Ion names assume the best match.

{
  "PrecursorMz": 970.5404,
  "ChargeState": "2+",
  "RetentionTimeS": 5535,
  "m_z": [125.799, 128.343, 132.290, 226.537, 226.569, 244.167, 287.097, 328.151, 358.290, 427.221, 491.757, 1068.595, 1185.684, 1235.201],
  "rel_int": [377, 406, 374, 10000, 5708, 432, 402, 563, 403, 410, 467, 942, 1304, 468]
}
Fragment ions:
1185.684: y10
328.151: b3
244.167: y2
427.221: b4
First choice: TPEVSQIPLIINYDLPK
Match confidence: 90%
PTMs: none
Molecular formula: C90H146N20O27
Theoretical neutral mass: 1939.0666 Da
Error: -0.2 ppm
Bond coverage: 4 of 16
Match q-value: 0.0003
Precursor neutral mass: 1939.066 Da

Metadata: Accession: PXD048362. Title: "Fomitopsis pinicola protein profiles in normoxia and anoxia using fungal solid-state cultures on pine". The material is from Fomitopsis pinicola. The peptides come from proteins digested with trypsin. Mass spectrometer: Orbitrap Exploris 480.